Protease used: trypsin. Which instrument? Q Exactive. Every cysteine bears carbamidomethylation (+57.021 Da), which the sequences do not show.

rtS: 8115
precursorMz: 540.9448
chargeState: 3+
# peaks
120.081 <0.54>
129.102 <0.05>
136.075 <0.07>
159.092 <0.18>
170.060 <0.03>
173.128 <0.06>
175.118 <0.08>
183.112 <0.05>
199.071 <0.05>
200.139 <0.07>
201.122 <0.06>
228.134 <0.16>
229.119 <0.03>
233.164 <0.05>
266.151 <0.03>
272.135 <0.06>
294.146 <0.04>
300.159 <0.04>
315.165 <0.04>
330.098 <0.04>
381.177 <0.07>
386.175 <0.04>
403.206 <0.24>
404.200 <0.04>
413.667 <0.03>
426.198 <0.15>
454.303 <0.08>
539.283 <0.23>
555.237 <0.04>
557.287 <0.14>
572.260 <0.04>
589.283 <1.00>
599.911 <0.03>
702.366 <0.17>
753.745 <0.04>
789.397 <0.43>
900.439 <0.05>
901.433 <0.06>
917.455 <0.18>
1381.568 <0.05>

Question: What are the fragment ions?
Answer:
ion	m/z
y1	175.12
y3	403.21
y4	589.28
y5	702.37
y6	789.40
y7	917.46
b5	557.29
y2-NH3	272.14
y3-NH3	386.18
y4-NH3	572.26
b2-H2O	199.07
b4-H2O	426.20
b5-H2O	539.28
b8-H2O	901.43
internal SL-CO	173.13
internal SL-H2O	183.11
internal LN-CO	200.14
internal SL	201.12
internal LN	228.13
internal SLN	315.17
immonium F	120.08
immonium W	159.09

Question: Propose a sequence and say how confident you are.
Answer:
- ESLNLFQSIWNNR	firm

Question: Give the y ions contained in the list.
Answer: y1, y3, y4, y5, y6 and y7.

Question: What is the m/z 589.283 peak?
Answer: The signal at m/z 589.283 corresponds to y4, namely the last 4 residues (WNNR), charge 1+.

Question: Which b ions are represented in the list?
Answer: b5.

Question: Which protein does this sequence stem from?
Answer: Guanine nucleotide-binding protein G(s) subunit alpha (MEDL_2858, A0A8S3PW16), residues 48 to 60.